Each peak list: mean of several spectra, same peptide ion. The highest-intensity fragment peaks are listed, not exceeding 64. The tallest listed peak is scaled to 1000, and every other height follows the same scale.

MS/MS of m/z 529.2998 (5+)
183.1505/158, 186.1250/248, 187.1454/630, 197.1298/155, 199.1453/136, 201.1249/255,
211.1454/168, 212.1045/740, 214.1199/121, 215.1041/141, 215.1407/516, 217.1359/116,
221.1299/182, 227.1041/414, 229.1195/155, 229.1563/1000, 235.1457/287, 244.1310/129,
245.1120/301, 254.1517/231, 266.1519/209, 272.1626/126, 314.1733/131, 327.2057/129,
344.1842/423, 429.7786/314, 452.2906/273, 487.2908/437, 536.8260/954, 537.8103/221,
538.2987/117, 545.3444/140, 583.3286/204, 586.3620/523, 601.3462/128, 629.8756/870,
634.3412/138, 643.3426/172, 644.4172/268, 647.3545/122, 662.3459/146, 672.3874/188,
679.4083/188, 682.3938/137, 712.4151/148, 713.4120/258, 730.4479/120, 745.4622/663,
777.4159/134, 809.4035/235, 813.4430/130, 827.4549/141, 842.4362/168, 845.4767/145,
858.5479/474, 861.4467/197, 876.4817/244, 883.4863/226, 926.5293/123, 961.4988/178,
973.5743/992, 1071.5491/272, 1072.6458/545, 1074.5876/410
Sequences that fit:
1) LTGMAFRVPTPNVSVVDLTVRLEK: very strong
PTMs: none
Formula: C118H200N32O34S
Monoisotopic mass: 2641.4625 Da
Intensity explained: 60%
Cleavages seen: 14 of 23
Taxon: Escherichia coli
Order taken from the database: L1-T2, M4-R7, P9-T10, P11-N12, R21-K24
Explained peaks: y4 545.34, y5 644.42, y6 745.46, y7 858.55, y7²⁺ 429.78, y8 973.57, y8²⁺ 487.29, y9 1072.65, y9²⁺ 536.83, y10²⁺ 586.36, y11²⁺ 629.88, y12²⁺ 679.41, b2 215.14, b3 272.16, b7 777.42, b8 876.48, b10 1074.59, b12²⁺ 643.34, b2-H2O 197.13, b3-H2O 254.15, b12-H2O²⁺ 634.34, a2 187.15, internal NV-CO 186.13, internal VV 199.15, internal TV 201.12, internal PN 212.10, internal NV 214.12, internal VD 215.10, internal DL 229.12, internal VVD 314.17

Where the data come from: Organism(s): Escherichia coli. Fragmentation type: HCD.